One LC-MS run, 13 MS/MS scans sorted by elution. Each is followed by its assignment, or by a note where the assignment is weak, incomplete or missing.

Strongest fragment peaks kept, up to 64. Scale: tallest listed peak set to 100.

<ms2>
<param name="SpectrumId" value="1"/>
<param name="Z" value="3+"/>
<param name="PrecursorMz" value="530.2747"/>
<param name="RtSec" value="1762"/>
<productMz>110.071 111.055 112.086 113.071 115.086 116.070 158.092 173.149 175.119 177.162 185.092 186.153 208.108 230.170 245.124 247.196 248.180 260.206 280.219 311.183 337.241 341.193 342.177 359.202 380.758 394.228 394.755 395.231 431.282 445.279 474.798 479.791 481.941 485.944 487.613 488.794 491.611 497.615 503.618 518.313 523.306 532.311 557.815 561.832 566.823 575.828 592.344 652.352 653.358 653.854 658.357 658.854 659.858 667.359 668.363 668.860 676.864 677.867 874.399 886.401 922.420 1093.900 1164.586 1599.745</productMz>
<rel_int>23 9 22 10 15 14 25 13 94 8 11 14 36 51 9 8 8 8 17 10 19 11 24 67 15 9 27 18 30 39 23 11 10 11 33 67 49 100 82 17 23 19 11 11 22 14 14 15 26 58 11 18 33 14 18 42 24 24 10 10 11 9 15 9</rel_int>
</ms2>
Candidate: (+229.16)-K(+229.16)GGSTSSS(+79.97)PSR
Confidence: 50%
Also possible: (+229.16)-K(+229.16)GGSTS(+79.97)SSPSR (confidence 25%); (+229.16)-K(+229.16)GGSTSS(+79.97)SPSR (confidence 15%)
From protein: Delta(14)-sterol reductase LBR (LBR, Q14739)
Assigned peaks (top candidate): immonium R-NH3 at 112.086; y1-NH3 at 158.092; y1 at 175.119; whole tag at 230.170; y2-NH3 at 245.124; y3-H2O at 341.193; y3-NH3 at 342.177; y3 at 359.202; b4++ at 394.755; b5++ at 445.279; b6-H2O++ at 479.791; b6++ at 488.794; p-H3PO4+++ at 497.615; b7-H2O++ at 523.306; b7++ at 532.311; b8-H3PO4++ at 566.823

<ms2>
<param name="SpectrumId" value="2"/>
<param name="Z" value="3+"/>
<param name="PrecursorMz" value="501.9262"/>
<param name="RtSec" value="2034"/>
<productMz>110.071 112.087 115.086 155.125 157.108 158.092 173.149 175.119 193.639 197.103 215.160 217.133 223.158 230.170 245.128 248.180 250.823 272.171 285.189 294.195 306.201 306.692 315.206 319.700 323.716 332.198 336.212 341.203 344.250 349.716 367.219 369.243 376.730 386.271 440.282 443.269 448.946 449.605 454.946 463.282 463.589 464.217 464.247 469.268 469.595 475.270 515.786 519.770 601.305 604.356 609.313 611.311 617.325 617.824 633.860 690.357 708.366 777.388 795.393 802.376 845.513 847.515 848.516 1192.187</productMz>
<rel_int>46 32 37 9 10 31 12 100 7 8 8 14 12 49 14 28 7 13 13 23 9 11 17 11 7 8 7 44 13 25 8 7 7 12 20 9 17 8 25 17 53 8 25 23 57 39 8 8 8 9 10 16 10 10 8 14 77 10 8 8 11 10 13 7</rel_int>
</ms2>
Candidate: (+229.16)-RSRS(+79.97)PFSTTR
Confidence: 95%
Also possible: (+229.16)-RS(+79.97)RSPFSTTR (confidence 5%)
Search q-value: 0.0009
From protein: E3 ubiquitin-protein ligase Praja-1 (PJA1, Q8NG27)
Assigned peaks (top candidate): immonium R-NH3 at 112.087; y1-H2O at 157.108; y1-NH3 at 158.092; y1 at 175.119; b1++ at 193.639; whole tag at 230.170; b3-H2O++ at 306.201; b3-NH3++ at 306.692; b3++ at 315.206; b4-H3PO4++ at 349.716; b1 at 386.271; y4 at 464.247; p-H3PO4+++ at 469.268; y5 at 611.311; y6-H2O at 690.357; y6 at 708.366; y7-H3PO4 at 777.388

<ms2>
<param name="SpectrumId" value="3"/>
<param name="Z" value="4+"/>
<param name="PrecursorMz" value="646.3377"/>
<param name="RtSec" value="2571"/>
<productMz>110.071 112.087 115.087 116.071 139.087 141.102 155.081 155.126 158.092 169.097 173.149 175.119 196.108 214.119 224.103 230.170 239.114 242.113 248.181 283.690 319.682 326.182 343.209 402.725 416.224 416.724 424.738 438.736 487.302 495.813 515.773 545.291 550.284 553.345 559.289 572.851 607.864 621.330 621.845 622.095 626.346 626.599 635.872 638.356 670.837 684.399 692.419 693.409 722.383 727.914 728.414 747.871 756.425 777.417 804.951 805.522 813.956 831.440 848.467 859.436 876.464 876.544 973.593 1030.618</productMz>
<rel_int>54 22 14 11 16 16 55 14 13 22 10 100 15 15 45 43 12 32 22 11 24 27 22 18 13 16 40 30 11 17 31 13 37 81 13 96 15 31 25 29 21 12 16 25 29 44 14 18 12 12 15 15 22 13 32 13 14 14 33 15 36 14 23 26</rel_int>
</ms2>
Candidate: (+229.16)-HRDTHPGSPGS(+79.97)PGPALRPLPAR
Confidence: 90%
Also possible: (+229.16)-HRDTHPGS(+79.97)PGSPGPALRPLPAR (confidence 10%)
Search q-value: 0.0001
From protein: Zinc finger protein 444 (ZNF444, Q8N0Y2)
Assigned peaks (top candidate): immonium H at 110.071; immonium R-NH3 at 112.087; int(PA-CO) at 141.102; int(PG) at 155.081; y1-NH3 at 158.092; int(PA) at 169.097; y1 at 175.119; int(PGS-H2O) at 224.103; whole tag at 230.170; int(TH) at 239.114; int(PGS) at 242.113; b3++ at 319.682; y3-NH3 at 326.182; y3 at 343.209; b5++ at 438.736; y9-NH3++ at 487.302; y9++ at 495.813; b7++ at 515.773; b8-H2O++ at 550.284; y5 at 553.345; b8++ at 559.289; y11++ at 572.851; b3-NH3 at 621.330; p-H3PO4++++ at 621.845; p-H3PO4++++ 13C at 622.095; y13-H3PO4++ at 635.872; b3 at 638.356; b11-H3PO4++ at 670.837; y14-H3PO4++ at 684.399; y6-NH3 at 692.419; b4-NH3 at 722.383; y15-H3PO4++ at 727.914; y15-H3PO4++ 13C at 728.414; b13-H3PO4++ at 747.871; y16-H3PO4++ at 756.425; y17-H3PO4++ at 804.951; a5 at 848.467; b5-NH3 at 859.436; b5 at 876.464; y8-NH3 at 876.544; y9-NH3 at 973.593; y10-NH3 at 1030.618

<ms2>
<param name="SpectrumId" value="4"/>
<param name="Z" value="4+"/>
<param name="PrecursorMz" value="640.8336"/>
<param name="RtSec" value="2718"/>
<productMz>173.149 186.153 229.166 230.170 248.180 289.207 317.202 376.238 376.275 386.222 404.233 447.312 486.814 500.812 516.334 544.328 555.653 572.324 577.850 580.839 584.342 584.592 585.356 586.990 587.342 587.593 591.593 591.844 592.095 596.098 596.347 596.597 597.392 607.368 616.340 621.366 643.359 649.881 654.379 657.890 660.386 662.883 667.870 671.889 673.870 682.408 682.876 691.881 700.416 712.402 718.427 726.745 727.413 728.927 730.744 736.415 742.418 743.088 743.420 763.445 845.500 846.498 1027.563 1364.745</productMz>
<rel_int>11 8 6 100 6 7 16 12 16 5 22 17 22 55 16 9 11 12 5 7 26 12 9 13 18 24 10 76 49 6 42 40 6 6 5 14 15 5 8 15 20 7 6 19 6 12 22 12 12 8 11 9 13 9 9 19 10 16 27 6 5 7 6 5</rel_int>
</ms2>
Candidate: (+229.16)-SSPAAK(+229.16)PGSTPS(+79.97)RPSS(+79.97)AK(+229.16)
Confidence: 35%
Also possible: (+229.16)-SSPAAK(+229.16)PGST(+79.97)PSRPSS(+79.97)AK(+229.16) (confidence 35%); (+229.16)-SSPAAK(+229.16)PGST(+79.97)PS(+79.97)RPSSAK(+229.16) (confidence 5%); anything else (confidence 25%)
Assigned peaks (top candidate): whole tag at 230.170; a1 at 289.207; b1 at 317.202; a2 at 376.238; y1 at 376.275; b2-H2O at 386.222; b2 at 404.233; y2 at 447.312; b6++ at 500.812; y3-H3PO4 at 516.334; a4 at 544.328; b4 at 572.324; b8++ at 577.850; int(PAAK(+229.16)) at 597.392; p-H3PO4++++ at 616.340; b9++ at 621.366; b5 at 643.359; b10-H2O++ at 662.883; b10++ at 671.889; y5-H3PO4 at 700.416

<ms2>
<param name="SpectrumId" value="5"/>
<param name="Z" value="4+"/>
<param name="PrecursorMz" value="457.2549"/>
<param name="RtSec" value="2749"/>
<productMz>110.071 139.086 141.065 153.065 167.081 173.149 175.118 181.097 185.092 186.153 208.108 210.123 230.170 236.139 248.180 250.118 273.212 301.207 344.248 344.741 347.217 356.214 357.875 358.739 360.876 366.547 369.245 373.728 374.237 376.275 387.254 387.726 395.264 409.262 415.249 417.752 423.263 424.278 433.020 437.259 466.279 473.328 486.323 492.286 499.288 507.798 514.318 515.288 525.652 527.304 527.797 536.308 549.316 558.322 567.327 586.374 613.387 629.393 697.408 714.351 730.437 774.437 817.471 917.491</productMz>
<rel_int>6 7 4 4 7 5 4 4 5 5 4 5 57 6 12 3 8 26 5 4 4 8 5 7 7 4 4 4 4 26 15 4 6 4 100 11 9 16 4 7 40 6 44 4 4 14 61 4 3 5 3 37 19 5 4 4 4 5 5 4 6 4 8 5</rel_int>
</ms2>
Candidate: (+229.16)-ANVVTT(+79.97)PSTNRK(+229.16)
Confidence: 98%
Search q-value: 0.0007
From protein: Ankyrin repeat and KH domain-containing protein 1 (ANKHD1, Q8IWZ3)
Assigned peaks: int(PS-H2O) at 167.081; int(PS) at 185.092; whole tag at 230.170; a1 at 273.212; b1 at 301.207; y4++ at 374.237; y1 at 376.275; a2 at 387.254; b2 at 415.249; y5++ at 417.752; y6++ at 466.279; a3 at 486.323; y7-H3PO4++ at 507.798; b3 at 514.318; y8-H3PO4++ at 558.322; b4 at 613.387; y3-NH3 at 629.393; b5-NH3 at 697.408; y4-NH3 at 730.437; y5-NH3 at 817.471

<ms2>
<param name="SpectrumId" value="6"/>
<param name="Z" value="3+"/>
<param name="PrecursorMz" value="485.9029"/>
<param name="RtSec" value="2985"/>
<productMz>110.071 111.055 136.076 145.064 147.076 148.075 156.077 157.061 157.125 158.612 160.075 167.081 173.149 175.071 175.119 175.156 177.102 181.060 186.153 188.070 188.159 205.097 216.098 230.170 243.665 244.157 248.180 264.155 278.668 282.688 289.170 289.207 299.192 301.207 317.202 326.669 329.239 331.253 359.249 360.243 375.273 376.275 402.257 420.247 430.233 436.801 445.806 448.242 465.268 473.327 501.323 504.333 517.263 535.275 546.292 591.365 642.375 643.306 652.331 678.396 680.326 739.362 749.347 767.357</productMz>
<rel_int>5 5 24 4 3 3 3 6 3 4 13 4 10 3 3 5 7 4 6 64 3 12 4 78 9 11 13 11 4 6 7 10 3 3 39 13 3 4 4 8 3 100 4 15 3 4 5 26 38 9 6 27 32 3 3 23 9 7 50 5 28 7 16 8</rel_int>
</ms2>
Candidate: (+229.16)-SMS(+79.97)YSSQK(+229.16)
Confidence: 80%
Also possible: (+229.16)-SMSYS(+79.97)SQK(+229.16) (confidence 20%)
From protein: Palmitoyltransferase ZDHHC5 (ZDHHC5, Q9C0B5)
Assigned peaks (top candidate): immonium Y at 136.076; int(SS-CO) at 147.076; int(SS-H2O) at 157.061; int(SS) at 175.071; int(SQ) at 216.098; whole tag at 230.170; y2-NH3++ at 244.157; a1 at 289.207; b1 at 317.202; y1-NH3 at 359.249; y1 at 376.275; a2 at 420.247; b2-H2O at 430.233; b2 at 448.242; y2 at 504.333; b3-H3PO4 at 517.263; y3 at 591.365; y4 at 678.396; b4-H3PO4 at 680.326; b5-H3PO4 at 767.357

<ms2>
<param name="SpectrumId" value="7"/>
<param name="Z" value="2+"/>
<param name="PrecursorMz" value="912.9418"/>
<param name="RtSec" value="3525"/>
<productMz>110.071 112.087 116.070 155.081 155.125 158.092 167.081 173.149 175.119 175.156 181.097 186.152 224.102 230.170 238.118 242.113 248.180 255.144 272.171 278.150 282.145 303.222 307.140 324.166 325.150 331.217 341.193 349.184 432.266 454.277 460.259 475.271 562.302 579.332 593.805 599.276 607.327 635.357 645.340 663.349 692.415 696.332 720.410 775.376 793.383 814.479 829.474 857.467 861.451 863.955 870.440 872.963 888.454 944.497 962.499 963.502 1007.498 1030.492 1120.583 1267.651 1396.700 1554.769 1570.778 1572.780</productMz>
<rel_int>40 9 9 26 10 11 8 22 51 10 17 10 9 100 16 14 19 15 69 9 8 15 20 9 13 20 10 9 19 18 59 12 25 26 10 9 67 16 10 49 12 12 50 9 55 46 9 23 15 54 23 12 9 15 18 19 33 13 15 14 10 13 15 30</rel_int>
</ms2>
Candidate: (+229.16)-TEFLHSQNSLS(+79.97)PR
Confidence: 98%
From protein: Signal-induced proliferation-associated protein 1 (SIPA1, Q96FS4)
Assigned peaks: immonium H at 110.071; immonium R-NH3 at 112.087; y1-NH3 at 158.092; y1 at 175.119; whole tag at 230.170; y2-NH3 at 255.144; y2 at 272.171; a1 at 303.222; b1 at 331.217; y3-H3PO4 at 341.193; a2 at 432.266; y4-H3PO4 at 454.277; b2 at 460.259; a3 at 579.332; b8++ at 593.805; b3 at 607.327; a4 at 692.415; b4 at 720.410; a5 at 829.474; b5 at 857.467; p-H3PO4++ at 863.955; y8-H3PO4 at 870.440; b6 at 944.497; y9-H3PO4 at 1007.498; y10-H3PO4 at 1120.583; y11-H3PO4 at 1267.651; y12-H3PO4 at 1396.700

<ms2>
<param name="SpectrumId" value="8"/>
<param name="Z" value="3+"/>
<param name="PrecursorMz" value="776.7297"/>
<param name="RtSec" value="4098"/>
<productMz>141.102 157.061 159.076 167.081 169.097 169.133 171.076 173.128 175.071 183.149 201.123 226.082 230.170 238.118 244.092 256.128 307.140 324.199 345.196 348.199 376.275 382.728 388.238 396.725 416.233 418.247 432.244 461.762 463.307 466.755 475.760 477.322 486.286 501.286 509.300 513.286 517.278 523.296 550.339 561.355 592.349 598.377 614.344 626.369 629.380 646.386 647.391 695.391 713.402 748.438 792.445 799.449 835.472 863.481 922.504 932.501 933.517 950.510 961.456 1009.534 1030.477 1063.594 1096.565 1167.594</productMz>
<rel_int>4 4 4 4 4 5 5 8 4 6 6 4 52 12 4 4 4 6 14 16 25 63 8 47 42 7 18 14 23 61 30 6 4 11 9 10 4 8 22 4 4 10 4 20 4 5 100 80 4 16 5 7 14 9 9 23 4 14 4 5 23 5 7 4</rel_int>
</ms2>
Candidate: (+229.16)-DAPIS(+79.97)PASIASSSSTPSSK(+229.16)
Confidence: 99%
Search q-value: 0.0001
From protein: Transducin-like enhancer protein 4 (TLE4, Q04727)
Assigned peaks: int(AP-CO) at 141.102; int(SS-H2O) at 157.061; int(AS) at 159.076; int(AP) at 169.097; int(SI-CO) at 173.128; int(SS) at 175.071; int(SI) at 201.123; whole tag at 230.170; int(PAS-H2O) at 238.118; int(PAS) at 256.128; y4++ at 324.199; b1 at 345.196; y1 at 376.275; a2 at 388.238; b2 at 416.233; y2 at 463.307; b3 at 513.286; y3 at 550.339; a4 at 598.377; b4 at 626.369; y4-H2O at 629.380; y4 at 647.391; b5-H3PO4 at 695.391; y5 at 748.438; b6-H3PO4 at 792.445; y6 at 835.472; b7-H3PO4 at 863.481; y7 at 922.504; b8-H3PO4 at 950.510; b7 at 961.456; y8 at 1009.534; b8-H2O at 1030.477; b9-H3PO4 at 1063.594; y9 at 1096.565; y10 at 1167.594

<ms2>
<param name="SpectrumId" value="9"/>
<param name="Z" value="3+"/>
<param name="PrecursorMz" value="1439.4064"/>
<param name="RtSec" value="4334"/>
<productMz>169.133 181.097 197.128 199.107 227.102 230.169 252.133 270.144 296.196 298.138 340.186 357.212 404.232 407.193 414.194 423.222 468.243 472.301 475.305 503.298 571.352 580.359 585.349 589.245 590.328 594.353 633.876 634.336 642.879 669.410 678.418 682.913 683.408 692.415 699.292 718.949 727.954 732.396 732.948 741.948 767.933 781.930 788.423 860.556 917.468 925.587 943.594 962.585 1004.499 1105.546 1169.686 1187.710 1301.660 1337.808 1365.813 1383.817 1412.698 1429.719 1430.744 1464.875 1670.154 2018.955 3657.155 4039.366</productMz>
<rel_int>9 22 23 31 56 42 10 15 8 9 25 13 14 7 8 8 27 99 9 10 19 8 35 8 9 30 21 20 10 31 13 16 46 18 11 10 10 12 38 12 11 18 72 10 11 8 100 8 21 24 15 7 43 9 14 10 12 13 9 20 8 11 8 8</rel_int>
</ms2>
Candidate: (+229.16)-SSVK(+229.16)T(+79.97)PEPVVPTAPELQPSTSTDQPVTSEPTSQVTR
Confidence: 90%
From protein: Mediator of DNA damage checkpoint protein 1 (MDC1, Q14676)
Assigned peaks: int(PV-CO) at 169.133; int(PT-H2O) at 181.097; int(PV) at 197.128; int(PT) at 199.107; int(PE) at 227.102; whole tag at 230.169; int(PTA-H2O) at 252.133; int(PTA) at 270.144; int(PVV) at 296.196; int(APE) at 298.138; int(PEL) at 340.186; b2 at 404.232; int(QPST) at 414.194; int(PEPV) at 423.222; int(PELQ) at 468.243; b5-H3PO4++ at 472.301; a3 at 475.305; b3 at 503.298; b7-H3PO4++ at 585.349; int(PSTSTD) at 589.245; y5 at 590.328; b8-H3PO4++ at 633.876; b7++ at 634.336; b9-H3PO4++ at 683.408; b9++ at 732.396; b10-H3PO4++ at 732.948; b10++ at 781.930; y7 at 788.423; b4 at 860.556; y8 at 917.468; b5-H3PO4 at 943.594; y9 at 1004.499; y10 at 1105.546; b7-H3PO4 at 1169.686; y12 at 1301.660; b9-H3PO4 at 1365.813; y13-NH3 at 1412.698; y13 at 1429.719; b10-H3PO4 at 1464.875

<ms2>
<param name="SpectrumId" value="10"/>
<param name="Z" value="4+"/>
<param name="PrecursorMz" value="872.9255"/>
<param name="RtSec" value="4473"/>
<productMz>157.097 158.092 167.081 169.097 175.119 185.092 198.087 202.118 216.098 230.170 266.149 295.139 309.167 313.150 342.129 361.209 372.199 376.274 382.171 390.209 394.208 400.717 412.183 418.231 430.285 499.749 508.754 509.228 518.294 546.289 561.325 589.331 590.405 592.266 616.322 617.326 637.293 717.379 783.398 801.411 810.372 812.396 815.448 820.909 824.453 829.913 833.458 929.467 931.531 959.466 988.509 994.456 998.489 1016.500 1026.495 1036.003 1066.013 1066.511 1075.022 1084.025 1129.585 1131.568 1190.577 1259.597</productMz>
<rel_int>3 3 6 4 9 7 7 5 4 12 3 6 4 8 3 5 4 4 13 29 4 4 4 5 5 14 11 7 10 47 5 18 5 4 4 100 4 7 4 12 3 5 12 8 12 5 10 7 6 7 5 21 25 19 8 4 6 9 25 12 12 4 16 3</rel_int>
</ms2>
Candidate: (+229.16)-MGQAPSQSLLPPAQDQPRS(+79.97)PVPSAFSDQSR
Confidence: 99%
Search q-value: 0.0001
From protein: Serine/arginine repetitive matrix protein 2 (SRRM2, Q9UQ35)
Assigned peaks: int(PS-CO) at 157.097; y1-NH3 at 158.092; int(PS-H2O) at 167.081; int(AP) at 169.097; y1 at 175.119; int(PS) at 185.092; int(SQ-H2O) at 198.087; int(SQ) at 216.098; whole tag at 230.170; int(PPA) at 266.149; int(PSQ-H2O) at 295.139; int(PSQ) at 313.150; b1 at 361.209; y3-H2O at 372.199; y3 at 390.209; int(PPAQ) at 394.208; int(PAQD) at 412.183; b2 at 418.231; a3 at 518.294; b3 at 546.289; a4 at 589.331; y5 at 592.266; b4 at 617.326; int(PPAQDQ) at 637.293; b6-H2O at 783.398; b6 at 801.411; y7 at 810.372; y15-H3PO4++ at 820.909; b7 at 929.467; a8 at 988.509; y9 at 994.456; b8-H2O at 998.489; b8 at 1016.500; y19-H3PO4++ at 1026.495; y20-H3PO4++ at 1075.022; b9 at 1129.585; y21-H3PO4++ at 1131.568; y11 at 1190.577; y12-H3PO4 at 1259.597

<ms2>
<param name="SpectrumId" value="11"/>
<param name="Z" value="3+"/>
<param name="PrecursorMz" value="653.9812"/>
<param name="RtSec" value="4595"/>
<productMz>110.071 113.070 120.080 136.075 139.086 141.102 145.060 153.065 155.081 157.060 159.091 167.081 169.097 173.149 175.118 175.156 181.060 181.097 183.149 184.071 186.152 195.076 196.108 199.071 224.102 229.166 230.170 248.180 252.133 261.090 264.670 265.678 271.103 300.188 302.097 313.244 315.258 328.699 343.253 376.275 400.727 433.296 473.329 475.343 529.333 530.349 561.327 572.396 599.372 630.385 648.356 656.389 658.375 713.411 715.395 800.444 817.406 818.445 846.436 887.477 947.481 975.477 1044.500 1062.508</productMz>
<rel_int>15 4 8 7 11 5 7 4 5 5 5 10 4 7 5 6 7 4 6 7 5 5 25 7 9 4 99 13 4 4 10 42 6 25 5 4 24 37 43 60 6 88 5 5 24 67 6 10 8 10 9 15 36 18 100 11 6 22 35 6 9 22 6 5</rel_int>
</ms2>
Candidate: (+229.16)-IWEGMESSGGS(+79.97)PGK(+229.16)
Confidence: 99%
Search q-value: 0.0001
From protein: Pleckstrin homology domain-containing family G member 3 (PLEKHG3, A1L390)
Assigned peaks: int(SG) at 145.060; int(PG) at 155.081; immonium W at 159.091; whole tag at 230.170; int(ME) at 261.090; y3++ at 265.678; y4-H3PO4++ at 300.188; a1 at 315.258; y5-H3PO4++ at 328.699; b1 at 343.253; y1 at 376.275; y7-H3PO4++ at 400.727; y2 at 433.296; b2 at 529.333; y3 at 530.349; y4-H3PO4 at 599.372; a3 at 630.385; y5-H3PO4 at 656.389; b3 at 658.375; y6-H3PO4 at 713.411; b4 at 715.395; y7-H3PO4 at 800.444; a5 at 818.445; b5 at 846.436; y8-H3PO4 at 887.477; a6 at 947.481; b6 at 975.477; b7-H2O at 1044.500; b7 at 1062.508

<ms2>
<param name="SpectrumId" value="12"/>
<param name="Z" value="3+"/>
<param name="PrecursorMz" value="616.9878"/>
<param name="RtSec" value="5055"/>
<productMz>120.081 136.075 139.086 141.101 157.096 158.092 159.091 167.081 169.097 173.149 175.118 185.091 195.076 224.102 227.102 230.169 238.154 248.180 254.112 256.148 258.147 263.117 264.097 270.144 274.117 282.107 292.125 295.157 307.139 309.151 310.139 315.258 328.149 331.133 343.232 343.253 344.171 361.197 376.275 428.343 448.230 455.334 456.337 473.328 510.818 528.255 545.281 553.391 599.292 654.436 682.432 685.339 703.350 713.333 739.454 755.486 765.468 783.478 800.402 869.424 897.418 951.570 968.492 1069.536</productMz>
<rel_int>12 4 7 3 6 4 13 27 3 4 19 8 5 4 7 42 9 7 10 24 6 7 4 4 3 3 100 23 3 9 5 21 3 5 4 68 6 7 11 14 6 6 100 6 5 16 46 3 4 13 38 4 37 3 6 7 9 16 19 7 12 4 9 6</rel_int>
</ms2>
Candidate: (+229.16)-LLPETVS(+79.97)PSAPSWR
Confidence: 99%
From protein: Chromobox protein homolog 6 (CBX6, O95503)
Assigned peaks: int(AP-CO) at 141.101; int(PS-CO) at 157.096; y1-NH3 at 158.092; immonium W at 159.091; int(PS-H2O) at 167.081; int(AP) at 169.097; y1 at 175.118; int(PS) at 185.091; int(PE) at 227.102; whole tag at 230.169; int(SW) at 274.117; int(PET-H2O) at 310.139; a1 at 315.258; int(PET) at 328.149; b1 at 343.253; y2-NH3 at 344.171; y2 at 361.197; a2 at 428.343; y3 at 448.230; b2 at 456.337; y4-NH3 at 528.255; y4 at 545.281; b3 at 553.391; y5-NH3 at 599.292; a4 at 654.436; b4 at 682.432; y6-H2O at 685.339; y6 at 703.350; a5 at 755.486; b5-H2O at 765.468; b5 at 783.478; y7 at 800.402; y8-H3PO4 at 869.424; b7-H3PO4 at 951.570; y9-H3PO4 at 968.492; y10-H3PO4 at 1069.536

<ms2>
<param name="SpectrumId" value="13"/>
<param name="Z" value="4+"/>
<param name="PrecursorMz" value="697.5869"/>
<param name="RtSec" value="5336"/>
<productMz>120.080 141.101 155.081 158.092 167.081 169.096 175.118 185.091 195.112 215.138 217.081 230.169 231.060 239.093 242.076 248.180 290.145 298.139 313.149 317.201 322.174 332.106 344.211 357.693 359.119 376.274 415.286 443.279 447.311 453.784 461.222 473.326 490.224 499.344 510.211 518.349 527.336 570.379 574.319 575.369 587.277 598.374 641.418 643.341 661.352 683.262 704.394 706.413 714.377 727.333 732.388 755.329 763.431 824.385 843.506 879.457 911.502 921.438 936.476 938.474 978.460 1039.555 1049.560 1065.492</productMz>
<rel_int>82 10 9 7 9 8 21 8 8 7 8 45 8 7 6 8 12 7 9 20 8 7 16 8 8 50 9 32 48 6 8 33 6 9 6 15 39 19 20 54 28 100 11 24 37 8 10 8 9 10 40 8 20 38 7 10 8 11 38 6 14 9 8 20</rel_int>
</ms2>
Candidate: (+229.16)-SPLAPSEGAGS(+79.97)DVFDGDLGMGAAK(+229.16)
Confidence: 85%
Also possible: (+229.16)-SPLAPS(+79.97)EGAGSDVFDGDLGMGAAK(+229.16) (confidence 5%)
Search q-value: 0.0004
From protein: Receptor tyrosine-protein kinase erbB-2 (ERBB2, P04626)
Assigned peaks (top candidate): immonium F at 120.080; whole tag at 230.169; b1 at 317.201; y1 at 376.274; y2 at 447.311; a3 at 499.344; y3 at 518.349; b3 at 527.336; a4 at 570.379; y4 at 575.369; b4 at 598.374; y5 at 706.413; y6 at 763.431; b7 at 911.502; b9 at 1039.555

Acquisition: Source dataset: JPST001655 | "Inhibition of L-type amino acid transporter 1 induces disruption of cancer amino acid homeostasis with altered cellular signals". The sample was prepared from Homo sapiens. Sample conditions: material: biliary tract cancer cells; strain: KKU-100; time: 15 min; extract: Fe(III)-IMAC phosphopeptide enrichment. The proteins underwent trypsin digestion. The experiment used Q Exactive as its mass spectrometer.